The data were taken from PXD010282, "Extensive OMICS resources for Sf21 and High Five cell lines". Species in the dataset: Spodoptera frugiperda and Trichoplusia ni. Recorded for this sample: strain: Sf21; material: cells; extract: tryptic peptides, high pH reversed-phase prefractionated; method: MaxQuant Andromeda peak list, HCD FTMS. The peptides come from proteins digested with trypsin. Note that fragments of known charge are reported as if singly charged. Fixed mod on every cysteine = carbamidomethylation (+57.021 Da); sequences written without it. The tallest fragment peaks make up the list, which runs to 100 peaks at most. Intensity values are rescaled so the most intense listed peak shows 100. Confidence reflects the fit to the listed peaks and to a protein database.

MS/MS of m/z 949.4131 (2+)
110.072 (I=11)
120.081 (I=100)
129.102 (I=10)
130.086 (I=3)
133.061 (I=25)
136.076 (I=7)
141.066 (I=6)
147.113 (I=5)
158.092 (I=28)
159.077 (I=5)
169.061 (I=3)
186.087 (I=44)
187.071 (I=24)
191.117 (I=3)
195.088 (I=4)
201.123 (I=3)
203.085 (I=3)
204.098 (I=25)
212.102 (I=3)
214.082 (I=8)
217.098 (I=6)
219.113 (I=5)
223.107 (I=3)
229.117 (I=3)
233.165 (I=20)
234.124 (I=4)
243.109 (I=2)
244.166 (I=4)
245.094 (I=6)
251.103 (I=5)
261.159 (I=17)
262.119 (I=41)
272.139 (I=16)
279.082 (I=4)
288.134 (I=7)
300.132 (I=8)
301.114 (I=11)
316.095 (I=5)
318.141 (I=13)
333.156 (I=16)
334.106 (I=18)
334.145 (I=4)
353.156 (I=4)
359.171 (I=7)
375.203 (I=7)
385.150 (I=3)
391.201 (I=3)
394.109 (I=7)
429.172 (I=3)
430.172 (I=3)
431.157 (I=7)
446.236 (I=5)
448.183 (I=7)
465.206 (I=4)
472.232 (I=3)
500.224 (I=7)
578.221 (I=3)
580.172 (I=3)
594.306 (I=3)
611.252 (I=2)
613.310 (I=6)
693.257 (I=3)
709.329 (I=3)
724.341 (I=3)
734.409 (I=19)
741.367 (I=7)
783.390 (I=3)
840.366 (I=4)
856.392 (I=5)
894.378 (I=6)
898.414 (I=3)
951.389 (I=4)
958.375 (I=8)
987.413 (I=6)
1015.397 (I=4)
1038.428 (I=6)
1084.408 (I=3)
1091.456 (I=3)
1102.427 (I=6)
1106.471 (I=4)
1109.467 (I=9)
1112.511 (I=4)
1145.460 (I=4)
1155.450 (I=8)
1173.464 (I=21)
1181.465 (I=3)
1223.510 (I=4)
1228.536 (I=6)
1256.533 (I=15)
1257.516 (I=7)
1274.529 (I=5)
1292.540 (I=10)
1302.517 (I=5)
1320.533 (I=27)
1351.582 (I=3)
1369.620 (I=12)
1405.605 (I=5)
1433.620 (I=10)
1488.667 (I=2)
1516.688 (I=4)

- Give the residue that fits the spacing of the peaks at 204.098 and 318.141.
  The gap amounts to 114.043; the matching residue is asparagine (N) at residue mass 114.043.

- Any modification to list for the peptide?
  Yes, the peptide bears oxidation on M3.

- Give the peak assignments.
  y1 +N = 133.061, y2 +A = 204.098, y3 +N = 318.141, y4 +F = 465.206, b2 +GE = 187.071, b3 +M(ox) = 334.106, b5 +MD = 580.172, b6 +L = 693.257, b8 +QH = 958.375, b9 +G = 1015.397, b10 +S = 1102.427, b11 +A = 1173.464, b12 +F = 1320.533, b13 +L = 1433.620, y2-H2O = 186.087, y3-H2O = 300.132, y3-NH3 = 301.114, y4-NH3 = 448.183, b2-H2O = 169.061, b3-H2O = 316.095, b8-CH4SO = 894.378, b10-CH4SO = 1038.428, b10-H2O = 1084.408, b11-CH4SO = 1109.467, b11-H2O = 1155.450, b12-CH4SO = 1256.533, b12-H2O = 1302.517, b13-CH4SO = 1369.620, b14-CH4SO = 1516.688, a2 = 159.077, a12 = 1292.540, internal AF-CO = 191.117, internal HG = 195.088, internal DL-CO = 201.123, internal AF = 219.113, internal DL = 229.117, internal FL-CO = 233.165, internal FN-CO = 234.124, internal FL = 261.159, internal FN = 262.119, internal M(ox)M = 279.082, internal FNA = 333.156, internal HGSA = 353.156, internal LFN = 375.203, internal M(ox)MD = 394.109, internal LFNA = 446.236, imm(H) = 110.072, imm(F) = 120.081

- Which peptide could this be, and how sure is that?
  GEM(ox)MDLQHGSAFLFNAN, 99%

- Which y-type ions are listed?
  y1, y2, y3 and y4.

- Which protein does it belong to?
  L-lactate dehydrogenase (LOC118272480, A0A9R0EMB6, Spodoptera frugiperda), residues 76 to 92.

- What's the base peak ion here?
  Peak at m/z 120.081, assigned imm(F): the immonium ion of phenylalanine.